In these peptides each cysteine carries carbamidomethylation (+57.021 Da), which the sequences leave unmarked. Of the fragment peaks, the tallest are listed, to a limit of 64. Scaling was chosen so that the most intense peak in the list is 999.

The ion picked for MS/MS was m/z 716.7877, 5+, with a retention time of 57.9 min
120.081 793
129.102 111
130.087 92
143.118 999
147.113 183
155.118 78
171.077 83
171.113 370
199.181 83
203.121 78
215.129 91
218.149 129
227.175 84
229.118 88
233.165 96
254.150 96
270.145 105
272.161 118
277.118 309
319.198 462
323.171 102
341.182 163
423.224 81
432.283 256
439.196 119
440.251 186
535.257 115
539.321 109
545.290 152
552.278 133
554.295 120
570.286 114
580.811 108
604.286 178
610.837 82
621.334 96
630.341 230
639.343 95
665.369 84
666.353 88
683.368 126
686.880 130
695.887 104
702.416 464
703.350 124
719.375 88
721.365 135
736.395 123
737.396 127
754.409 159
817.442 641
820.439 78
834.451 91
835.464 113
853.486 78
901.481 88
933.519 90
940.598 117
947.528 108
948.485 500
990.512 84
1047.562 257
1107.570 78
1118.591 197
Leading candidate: GITSVVPSHQATVLLFEPSNGTLLAVMDGNVITAK
Reliability: probable, 90%
Modifications: none
Molecular formula: C159H263N41O50S
Monoisotopic mass: 3578.9018 Da
Bond coverage: 13 of 34
Species: Homo sapiens
Residues the ladder does not order: G1-I2, S4-V13, L15-L24, G29-V31
Ions assigned:
- 147.113: y1
- 218.149: y2
- 319.198: y3
- 432.283: y4
- 702.416: y7
- 817.442: y8
- 948.485: y9
- 1047.562: y10
- 1118.591: y11
- 171.113: b2
- 272.161: b3
- 639.343: b13^2
- 695.887: b14^2
- 129.102: y1-18
- 130.087: y1-17
- 254.150: b3-18
- 341.182: b4-18
- 440.251: b5-18
- 539.321: b6-18
- 580.811: b12-18^2
- 630.341: b13-18^2
- 686.880: b14-18^2
- 143.118: a2
- 199.181: int LL-28
- 227.175: int LL
- 277.118: int FE
- 570.286: int PSNGTL
- 120.081: immonium F

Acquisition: The sample is from Homo sapiens. The sample was digested using trypsin. Fragmentation type: HCD.